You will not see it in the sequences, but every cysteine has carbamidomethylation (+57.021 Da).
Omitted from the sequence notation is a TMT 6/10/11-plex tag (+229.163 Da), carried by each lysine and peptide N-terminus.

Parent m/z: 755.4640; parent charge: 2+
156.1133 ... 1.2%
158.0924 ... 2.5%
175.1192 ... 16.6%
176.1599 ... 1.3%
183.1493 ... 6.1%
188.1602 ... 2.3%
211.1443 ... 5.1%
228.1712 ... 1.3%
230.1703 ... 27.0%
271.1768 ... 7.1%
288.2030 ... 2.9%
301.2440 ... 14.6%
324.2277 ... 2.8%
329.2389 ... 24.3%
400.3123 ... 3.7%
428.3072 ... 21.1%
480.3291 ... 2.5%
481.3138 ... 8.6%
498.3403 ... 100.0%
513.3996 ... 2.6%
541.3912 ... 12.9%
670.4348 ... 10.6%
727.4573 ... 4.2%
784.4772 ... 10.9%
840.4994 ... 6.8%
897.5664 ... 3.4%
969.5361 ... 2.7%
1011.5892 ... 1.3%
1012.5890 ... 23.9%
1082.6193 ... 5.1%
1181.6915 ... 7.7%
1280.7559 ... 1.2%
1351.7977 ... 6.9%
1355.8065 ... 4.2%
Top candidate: VVLEGGIDPILR
Probability correct: 99%
PTMs: only the fixed ones
Theoretical neutral mass: 1508.9129 Da
Error: +0.3 ppm
Cleavages seen: 10 of 11
Protein: Myeloperoxidase (MPO, P05164)
Species: Homo sapiens
Measured neutral mass: 1508.913 Da
What each peak is: 158.0924 = y1-NH3; 175.1192 = y1; 183.1493 = PI-CO internal; 211.1443 = PI internal; 230.1703 = intact tag; 271.1768 = y2-NH3; 288.2030 = y2; 301.2440 = a1; 324.2277 = PIL internal; 329.2389 = b1; 400.3123 = a2; 428.3072 = b2; 480.3291 = y4-H2O; 481.3138 = y4-NH3; 498.3403 = y4; 513.3996 = a3; 541.3912 = b3; 670.4348 = b4; 727.4573 = b5; 784.4772 = b6; 840.4994 = y8; 897.5664 = b7; 969.5361 = y9; 1012.5890 = b8; 1082.6193 = y10; 1181.6915 = y11

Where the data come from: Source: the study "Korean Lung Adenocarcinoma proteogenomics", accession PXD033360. Origin (species): Homo sapiens. Conditions of this sample: material: lung tissue; clinical group: never-smoker lung adenocarcinoma without EGFR or ALK alteration; extract: tryptic peptides, high-pH reversed-phase fraction, global proteome; fraction: 24. The peptides come from proteins digested with trypsin. Note that the data were acquired on Q Exactive with HCD fragmentation.